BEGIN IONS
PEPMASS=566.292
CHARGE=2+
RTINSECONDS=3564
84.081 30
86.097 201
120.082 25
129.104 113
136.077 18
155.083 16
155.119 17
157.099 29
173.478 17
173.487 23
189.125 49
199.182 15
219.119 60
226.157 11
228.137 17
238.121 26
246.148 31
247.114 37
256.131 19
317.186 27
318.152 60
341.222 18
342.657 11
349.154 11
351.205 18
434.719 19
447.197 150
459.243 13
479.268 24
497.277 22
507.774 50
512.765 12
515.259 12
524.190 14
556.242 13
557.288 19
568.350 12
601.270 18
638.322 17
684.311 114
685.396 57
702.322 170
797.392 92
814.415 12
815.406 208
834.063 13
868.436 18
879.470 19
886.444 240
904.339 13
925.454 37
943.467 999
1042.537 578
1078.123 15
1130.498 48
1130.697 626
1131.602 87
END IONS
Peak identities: 189.125 [y2 +VA], 246.148 [y3 +G], 317.186 [y4 +A], 685.396 [y8], 247.114 [b2 +M(ox)V], 318.152 [b3 +A], 447.197 [b4 +E], 601.270 [b6 +PG], 702.322 [b7 +T], 815.406 [b8 +I], 886.444 [b9 +A], 943.467 [b10 +G], 1042.537 [b11 +V], 228.137 [y3-H2O], 638.322 [b7-CH4SO], 684.311 [b7-H2O], 797.392 [b8-H2O], 868.436 [b9-H2O], 879.470 [b10-CH4SO], 925.454 [b10-H2O], 219.119 [a2], 557.288 [prec-H2O++], 129.104 [internal GV-CO], 155.083 [internal PG], 157.099 [internal GV], 238.121 [internal PGT-H2O], 256.131 [internal PGT], 341.222 [internal IAGV], 497.277 [internal PGTIAG], 86.097 [imm(L/I)]
Best match: M(ox)VAEPGTIAGVA (prob. 0.99)
Modifications: oxidation on M1
Calculated monoisotopic mass: 1130.5642 Da
Source protein: CD99 antigen-like protein 2 (CD99L2, Q8TCZ2)
Protein positions: 180-191
Species: Homo sapiens
Measured neutral mass: 1130.569 Da
Residues whose order the peaks leave open: M1-V2, P5-G6

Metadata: Organism: Homo sapiens. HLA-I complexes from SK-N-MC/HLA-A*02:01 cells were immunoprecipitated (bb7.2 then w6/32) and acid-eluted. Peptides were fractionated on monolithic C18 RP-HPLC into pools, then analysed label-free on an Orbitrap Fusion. Experimental condition: run type: fraction series; strain: SK-N-MC expressing HLA-A*02:01; material: cells; health: Ewing sarcoma; treatment: untreated; extract: HLA class I peptides (bb7.2 immunoprecipitation); fraction: 7. Protease treatment was omitted before the peptides were measured. For these measurements the instrument was Orbitrap Fusion.